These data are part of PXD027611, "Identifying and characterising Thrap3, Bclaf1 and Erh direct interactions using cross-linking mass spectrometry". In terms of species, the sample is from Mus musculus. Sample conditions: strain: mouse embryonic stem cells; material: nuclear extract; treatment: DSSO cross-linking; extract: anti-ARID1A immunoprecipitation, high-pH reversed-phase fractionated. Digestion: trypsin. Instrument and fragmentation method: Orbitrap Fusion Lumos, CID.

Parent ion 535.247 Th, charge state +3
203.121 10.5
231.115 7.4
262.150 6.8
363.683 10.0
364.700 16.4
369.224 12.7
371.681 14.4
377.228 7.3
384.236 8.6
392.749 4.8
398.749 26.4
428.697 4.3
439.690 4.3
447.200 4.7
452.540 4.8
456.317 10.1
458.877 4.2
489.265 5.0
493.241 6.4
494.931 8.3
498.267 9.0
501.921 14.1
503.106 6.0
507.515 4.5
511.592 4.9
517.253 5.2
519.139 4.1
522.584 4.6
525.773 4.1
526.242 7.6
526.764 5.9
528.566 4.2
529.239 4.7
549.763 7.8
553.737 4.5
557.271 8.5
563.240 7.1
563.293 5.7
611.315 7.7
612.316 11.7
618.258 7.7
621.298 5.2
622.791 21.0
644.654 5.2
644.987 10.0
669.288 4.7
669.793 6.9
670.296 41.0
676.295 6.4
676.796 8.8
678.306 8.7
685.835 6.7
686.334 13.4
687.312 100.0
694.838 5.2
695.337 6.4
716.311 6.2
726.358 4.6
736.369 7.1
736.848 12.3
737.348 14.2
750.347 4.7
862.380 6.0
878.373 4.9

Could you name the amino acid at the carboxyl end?
R, that is, arginine.

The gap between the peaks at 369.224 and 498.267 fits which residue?
The match is glutamate (E): gap 129.043, residue mass 129.043.

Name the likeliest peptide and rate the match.
MVEMQKDPM[+15.9949]EPPR
Posterior probability: 90%
Alternatives: MVEM[+15.9949]QKDPMEPPR (10%)
The peaks do not settle the modification site.

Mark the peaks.
y3 = 369.22, y4 = 498.27, y6^2+ = 371.68, y8^2+ = 493.24, y9^2+ = 557.27, y10^2+ = 622.79, y11^2+ = 687.31, y12^2+ = 736.85, b2 = 231.12, b7 = 862.38, b9^2+ = 553.74, b10^2+ = 618.26, y11-H2O^2+ = 678.31, a2 = 203.12, parent-H2O^3+ = 529.24, y12^2+ isotope = 737.35

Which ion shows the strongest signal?
m/z 687.312 is identified as y11^2+, representing the last 11 residues (EMQKDPMEPPR), charge 2+.

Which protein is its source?
SNW domain-containing protein 1 (Snw1, A0A0B4J1E2), residues 199 to 211.

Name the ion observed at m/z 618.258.
Assignment for m/z 618.258: b10^2+, i.e. the first 10 residues (MVEMQKDPME), charge 2+.

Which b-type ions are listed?
b2, b7, b9 and b10.